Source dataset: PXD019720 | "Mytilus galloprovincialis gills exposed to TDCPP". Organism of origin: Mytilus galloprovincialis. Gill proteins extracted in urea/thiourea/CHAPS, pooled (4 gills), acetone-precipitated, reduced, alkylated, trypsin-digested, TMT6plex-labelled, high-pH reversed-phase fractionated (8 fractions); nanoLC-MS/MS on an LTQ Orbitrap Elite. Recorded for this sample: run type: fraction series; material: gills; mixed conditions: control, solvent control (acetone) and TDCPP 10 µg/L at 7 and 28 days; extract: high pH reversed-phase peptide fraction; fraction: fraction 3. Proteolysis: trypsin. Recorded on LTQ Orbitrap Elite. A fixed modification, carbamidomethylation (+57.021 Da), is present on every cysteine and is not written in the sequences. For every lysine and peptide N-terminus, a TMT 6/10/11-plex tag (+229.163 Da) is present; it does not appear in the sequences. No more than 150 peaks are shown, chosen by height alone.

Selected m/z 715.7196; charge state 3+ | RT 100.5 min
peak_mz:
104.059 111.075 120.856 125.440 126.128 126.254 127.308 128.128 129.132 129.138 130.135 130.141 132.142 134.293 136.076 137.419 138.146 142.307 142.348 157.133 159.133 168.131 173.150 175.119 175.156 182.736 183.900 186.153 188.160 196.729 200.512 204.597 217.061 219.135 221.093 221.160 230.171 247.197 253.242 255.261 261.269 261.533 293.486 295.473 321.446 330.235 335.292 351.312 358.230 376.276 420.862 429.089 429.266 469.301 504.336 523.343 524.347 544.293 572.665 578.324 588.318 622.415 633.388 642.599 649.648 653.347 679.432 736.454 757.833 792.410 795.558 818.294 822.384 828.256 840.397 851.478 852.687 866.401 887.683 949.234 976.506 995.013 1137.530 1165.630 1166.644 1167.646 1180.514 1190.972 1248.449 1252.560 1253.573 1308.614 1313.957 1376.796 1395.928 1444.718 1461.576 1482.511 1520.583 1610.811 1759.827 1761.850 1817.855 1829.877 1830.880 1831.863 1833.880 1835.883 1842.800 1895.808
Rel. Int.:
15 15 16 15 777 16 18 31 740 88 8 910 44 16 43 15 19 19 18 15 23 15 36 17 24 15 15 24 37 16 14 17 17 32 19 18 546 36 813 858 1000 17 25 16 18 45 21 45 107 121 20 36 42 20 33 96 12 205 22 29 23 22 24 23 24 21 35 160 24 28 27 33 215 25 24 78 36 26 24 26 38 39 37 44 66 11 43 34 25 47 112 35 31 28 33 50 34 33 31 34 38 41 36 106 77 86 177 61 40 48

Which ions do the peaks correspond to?
376.276: y1 +K | 523.343: y2 +F | 622.415: y3 +V | 679.432: y4 +G | 736.454: y5 +G | 851.478: y6 +D | 358.230: b1 +Q | 429.266: b2 +A | 544.293: b3 +D | 822.384: b5 +YD | 330.235: a1 | 136.076: immonium Y | 230.171: tag ion | 126.128: reporter ion | 128.128: reporter ion | 129.132: reporter ion | 129.138: reporter ion | 130.135: reporter ion | 130.141: reporter ion | 524.347: y2 isotope

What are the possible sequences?
QADYDKDDGGVFK - 99%

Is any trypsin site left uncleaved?
The enzyme failed to cut after K6, giving a count of 1.

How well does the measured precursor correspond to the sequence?
The calculated m/z is 715.7192, so the error is +0.5 ppm.